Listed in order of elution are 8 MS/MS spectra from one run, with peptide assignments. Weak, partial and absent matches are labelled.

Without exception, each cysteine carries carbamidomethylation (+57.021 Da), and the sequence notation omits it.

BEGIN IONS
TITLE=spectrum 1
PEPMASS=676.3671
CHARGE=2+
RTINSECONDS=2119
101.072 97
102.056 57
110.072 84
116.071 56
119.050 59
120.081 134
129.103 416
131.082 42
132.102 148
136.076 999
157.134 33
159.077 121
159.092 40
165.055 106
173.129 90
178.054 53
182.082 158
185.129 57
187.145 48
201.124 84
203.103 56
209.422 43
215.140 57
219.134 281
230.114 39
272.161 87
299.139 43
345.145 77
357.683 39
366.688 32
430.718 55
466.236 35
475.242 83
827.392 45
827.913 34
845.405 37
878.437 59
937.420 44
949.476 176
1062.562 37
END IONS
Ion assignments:
immonium Q: 101.07
AS-CO internal: 131.08
y1: 132.10
immonium Y: 136.08
AL-CO internal: 157.13
AS internal: 159.08
AL internal: 185.13
y2-H2O: 201.12
TT internal: 203.10
y2: 219.13
QT internal: 230.11
y3-H2O: 272.16
b6-H2O 2+: 366.69
b7-H2O 2+: 430.72
b8-H2O 2+: 466.24
b8 2+: 475.24
b7: 878.44
b8: 949.48
b9: 1062.56
Match: KYQQTTQALASL, probability 90%
Error: +3.9 ppm | Intensity explained: 59%

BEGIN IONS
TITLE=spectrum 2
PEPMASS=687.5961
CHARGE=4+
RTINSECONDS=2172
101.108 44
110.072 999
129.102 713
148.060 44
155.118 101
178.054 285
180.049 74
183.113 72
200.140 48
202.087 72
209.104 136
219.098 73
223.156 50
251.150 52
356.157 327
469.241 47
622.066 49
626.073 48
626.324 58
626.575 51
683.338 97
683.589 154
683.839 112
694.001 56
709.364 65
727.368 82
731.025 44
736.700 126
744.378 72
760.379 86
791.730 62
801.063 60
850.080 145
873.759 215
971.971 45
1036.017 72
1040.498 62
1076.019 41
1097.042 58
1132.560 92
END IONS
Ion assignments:
a1: 101.11
immonium H: 110.07
y1: 148.06
b2-NH3: 183.11
b2: 200.14
HA internal: 209.10
y2: 219.10
LH-CO internal: 223.16
LH internal: 251.15
y3: 356.16
y4: 469.24
precursor-NH3 4+: 683.34
precursor-NH3 4+ iso1: 683.59
precursor-NH3 4+ iso2: 683.84
y12 2+: 709.36
b19 3+: 736.70
y19 3+: 744.38
b20 3+: 760.38
y22 3+: 850.08
y23 3+: 873.76
b18 2+: 1036.02
Match: KAAMDTQRLADEVRVEQEHALHAE, probability 90%
Error: +3.5 ppm | Intensity explained: 60%

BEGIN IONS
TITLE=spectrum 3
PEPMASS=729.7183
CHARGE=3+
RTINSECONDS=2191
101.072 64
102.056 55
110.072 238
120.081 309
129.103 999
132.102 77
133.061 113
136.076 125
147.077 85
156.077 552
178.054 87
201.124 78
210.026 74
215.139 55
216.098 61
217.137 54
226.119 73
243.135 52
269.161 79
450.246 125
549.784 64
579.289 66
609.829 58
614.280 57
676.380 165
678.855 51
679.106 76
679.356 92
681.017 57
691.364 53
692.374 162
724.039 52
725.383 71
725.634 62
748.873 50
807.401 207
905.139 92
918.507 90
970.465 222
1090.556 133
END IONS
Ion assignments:
immonium Q: 101.07
immonium E: 102.06
immonium H: 110.07
y1: 156.08
y2: 269.16
y5: 614.28
precursor-NH3 3+: 724.04
Match: KMLETIVKSQSSQLTDEIH, probability 60%

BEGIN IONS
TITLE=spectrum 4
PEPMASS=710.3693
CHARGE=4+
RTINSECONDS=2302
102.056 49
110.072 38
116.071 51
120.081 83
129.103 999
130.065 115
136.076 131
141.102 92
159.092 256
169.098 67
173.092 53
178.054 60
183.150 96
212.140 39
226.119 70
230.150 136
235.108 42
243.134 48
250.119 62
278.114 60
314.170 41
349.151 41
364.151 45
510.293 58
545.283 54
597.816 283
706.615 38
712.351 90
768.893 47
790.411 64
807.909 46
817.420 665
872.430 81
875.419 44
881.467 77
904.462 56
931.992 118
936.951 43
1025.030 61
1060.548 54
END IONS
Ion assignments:
immonium E: 102.06
immonium Y: 136.08
immonium W: 159.09
TK-H2O internal: 212.14
b2-NH3: 226.12
TK internal: 230.15
YA internal: 235.11
EL internal: 243.13
NY-CO internal: 250.12
NY internal: 278.11
AEL internal: 314.17
NYA internal: 349.15
YAE internal: 364.15
y15 3+: 545.28
y11 2+: 597.82
y13 2+: 712.35
y14 2+: 768.89
b7: 790.41
y15 2+: 817.42
y16 2+: 881.47
y17 2+: 931.99
y18 2+: 1025.03
y19 2+: 1060.55
Match: KNYAELAWTKPINDGGSRLTGYRVE, probability 90%
Error: +0.7 ppm | Intensity explained: 56%

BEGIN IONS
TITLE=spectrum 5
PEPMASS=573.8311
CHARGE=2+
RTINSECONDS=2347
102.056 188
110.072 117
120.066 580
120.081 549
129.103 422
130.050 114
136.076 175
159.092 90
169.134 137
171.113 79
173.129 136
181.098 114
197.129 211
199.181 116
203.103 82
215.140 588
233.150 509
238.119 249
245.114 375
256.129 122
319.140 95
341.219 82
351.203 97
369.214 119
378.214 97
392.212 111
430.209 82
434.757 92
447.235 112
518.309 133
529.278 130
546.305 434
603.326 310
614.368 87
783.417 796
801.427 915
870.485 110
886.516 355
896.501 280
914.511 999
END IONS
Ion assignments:
y1-H2O: 102.06
y1: 120.07
immonium F: 120.08
y2-H2O: 215.14
y2: 233.15
GPT-H2O internal: 238.12
GPT internal: 256.13
GNF internal: 319.14
GPTI internal: 369.21
b8-H2O 2+: 392.21
b4-NH3: 430.21
b4: 447.24
a5: 518.31
b5-NH3: 529.28
b5: 546.31
b6: 603.33
b8-H2O: 783.42
b8: 801.43
a9: 886.52
b9-H2O: 896.50
b9: 914.51
Match: KGNFVGPTILT, probability 99%
Error: +2.8 ppm | Intensity explained: 74%

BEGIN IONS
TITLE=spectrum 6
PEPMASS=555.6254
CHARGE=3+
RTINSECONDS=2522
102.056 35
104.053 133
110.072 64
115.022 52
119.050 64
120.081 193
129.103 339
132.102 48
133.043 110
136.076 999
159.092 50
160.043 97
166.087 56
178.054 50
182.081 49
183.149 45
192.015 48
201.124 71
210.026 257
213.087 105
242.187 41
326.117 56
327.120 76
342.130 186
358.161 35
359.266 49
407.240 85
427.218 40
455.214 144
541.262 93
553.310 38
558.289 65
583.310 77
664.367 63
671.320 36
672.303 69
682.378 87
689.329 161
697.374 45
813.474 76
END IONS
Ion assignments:
immonium E: 102.06
immonium M: 104.05
y1: 132.10
immonium Y: 136.08
TV internal: 201.12
PD internal: 213.09
LK internal: 242.19
PDE internal: 342.13
DEL internal: 358.16
y3: 359.27
y7 2+: 407.24
b4-NH3: 427.22
PDEL internal: 455.21
b5-NH3: 541.26
b5: 558.29
PDELK internal: 583.31
b6-H2O: 671.32
b6-NH3: 672.30
PDELKV internal: 682.38
b6: 689.33
y7: 813.47
Match: KTVDNMYPDELKVL, probability 90%
Error: +3.2 ppm | Intensity explained: 60%

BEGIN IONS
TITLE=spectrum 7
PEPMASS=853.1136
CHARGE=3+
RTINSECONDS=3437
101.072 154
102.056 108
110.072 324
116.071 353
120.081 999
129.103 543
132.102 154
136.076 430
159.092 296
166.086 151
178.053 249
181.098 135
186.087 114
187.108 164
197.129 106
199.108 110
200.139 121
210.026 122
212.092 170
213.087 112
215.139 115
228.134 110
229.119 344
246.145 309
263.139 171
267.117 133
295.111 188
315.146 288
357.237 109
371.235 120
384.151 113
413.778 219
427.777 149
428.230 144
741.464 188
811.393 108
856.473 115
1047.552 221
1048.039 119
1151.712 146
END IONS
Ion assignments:
immonium Q: 101.07
immonium E: 102.06
immonium F: 120.08
y1: 132.10
immonium W: 159.09
y2-H2O: 228.13
y2-NH3: 229.12
y2: 246.15
b6 2+: 371.24
GPDN internal: 384.15
b7 2+: 427.78
b6: 741.46
b18 2+: 1047.55
b10: 1151.71
Match: KRLTELLPTVWNQMGPDNFANL, probability 90%
Error: +1.2 ppm | Intensity explained: 41%

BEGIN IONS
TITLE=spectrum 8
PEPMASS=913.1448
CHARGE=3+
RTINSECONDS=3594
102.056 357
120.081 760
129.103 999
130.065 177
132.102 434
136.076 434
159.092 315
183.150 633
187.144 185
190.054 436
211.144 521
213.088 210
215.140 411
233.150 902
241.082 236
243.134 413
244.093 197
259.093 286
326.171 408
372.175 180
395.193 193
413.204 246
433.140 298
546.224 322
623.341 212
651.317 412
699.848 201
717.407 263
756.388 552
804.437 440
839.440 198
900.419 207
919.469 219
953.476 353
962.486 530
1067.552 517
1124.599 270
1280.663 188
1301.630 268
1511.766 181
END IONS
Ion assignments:
immonium E: 102.06
immonium F: 120.08
y1: 132.10
immonium W: 159.09
PL-CO internal: 183.15
PL internal: 211.14
y2-H2O: 215.14
y2: 233.15
EE-H2O internal: 241.08
IE internal: 243.13
EE internal: 259.09
PLD internal: 326.17
IEE internal: 372.18
PLDS internal: 413.20
PLPLDS internal: 623.34
b11 2+: 651.32
b12 2+: 699.85
y6: 717.41
b13 2+: 756.39
b8: 839.44
b17-H2O 2+: 953.48
b17 2+: 962.49
b19 2+: 1067.55
b11: 1301.63
b13: 1511.77
Match: KSPRGSPEWFEPLPLDSPIIEETL, probability 90%
Error: +4.2 ppm | Intensity explained: 67% | From protein: CRAL-TRIO domain-containing protein (BOX15_Mlig023111g3, A0A267GCN2) | Position in protein: 86-109

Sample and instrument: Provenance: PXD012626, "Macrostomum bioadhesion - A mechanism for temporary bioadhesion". In terms of species, the sample is from Macrostomum lignano. Recorded for this sample: strain: DV1; material: tail tissue; extract: deglycosylated. The protein sample was treated with Lys-N for digestion. Which instrument and fragmentation? Q Exactive and HCD.